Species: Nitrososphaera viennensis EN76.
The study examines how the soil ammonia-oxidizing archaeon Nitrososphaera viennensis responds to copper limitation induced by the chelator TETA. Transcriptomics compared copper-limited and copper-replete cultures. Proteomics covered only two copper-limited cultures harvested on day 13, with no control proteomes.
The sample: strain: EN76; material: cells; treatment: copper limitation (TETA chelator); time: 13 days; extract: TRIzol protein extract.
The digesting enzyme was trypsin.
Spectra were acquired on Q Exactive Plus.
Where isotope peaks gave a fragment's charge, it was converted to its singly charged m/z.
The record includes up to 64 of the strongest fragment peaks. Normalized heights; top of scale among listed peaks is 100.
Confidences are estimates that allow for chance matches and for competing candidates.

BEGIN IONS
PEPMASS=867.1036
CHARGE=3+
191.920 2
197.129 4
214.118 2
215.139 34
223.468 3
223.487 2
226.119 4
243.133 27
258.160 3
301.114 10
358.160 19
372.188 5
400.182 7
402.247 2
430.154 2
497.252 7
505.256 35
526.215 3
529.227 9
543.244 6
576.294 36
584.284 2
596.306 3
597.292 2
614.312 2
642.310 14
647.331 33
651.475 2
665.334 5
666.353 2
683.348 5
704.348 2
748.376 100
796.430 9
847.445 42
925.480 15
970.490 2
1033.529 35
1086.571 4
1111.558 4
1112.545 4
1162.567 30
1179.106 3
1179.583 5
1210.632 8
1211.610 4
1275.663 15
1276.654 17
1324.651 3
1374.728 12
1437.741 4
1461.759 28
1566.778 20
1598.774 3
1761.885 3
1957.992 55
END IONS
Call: IEDANVPVYHSVIEWVTAAGAMAR
Reliability: firm
Elemental formula: C116H179N31O35S
Calculated mass: 2598.2901 Da
Error: -0.4 ppm
Bonds covered: 15 of 23
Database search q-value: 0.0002
Taxon: Nitrososphaera viennensis
Measured neutral mass: 2598.289 Da
Order taken from the database: I1-E2, A4-N5, P7-V8, Y9-H10, G20-R24
Matched peaks: int. VP at 197.129 | int. NV at 214.118 | a2 at 215.139 | b2 at 243.133 | int. DAN at 301.114 | b3 at 358.160 | int. DANV at 400.182 | int. EDAN at 430.154 | int. PVYH at 497.252 | y5 at 505.256 | b5-NH3 at 526.215 | b5 at 543.244 | y6 at 576.294 | int. PVYHS at 584.284 | a6 at 614.312 | b6 at 642.310 | y7 at 647.331 | int. PVYHSV at 683.348 | y8 at 748.376 | y9 at 847.445 | y18-H2O++ at 970.490 | y10 at 1033.529 | y11 at 1162.567 | y22++ at 1179.106 | y12 at 1275.663 | b12 at 1324.651 | y13 at 1374.728 | b13 at 1437.741 | y14 at 1461.759 | b14 at 1566.778 | y16 at 1761.885 | y18 at 1957.992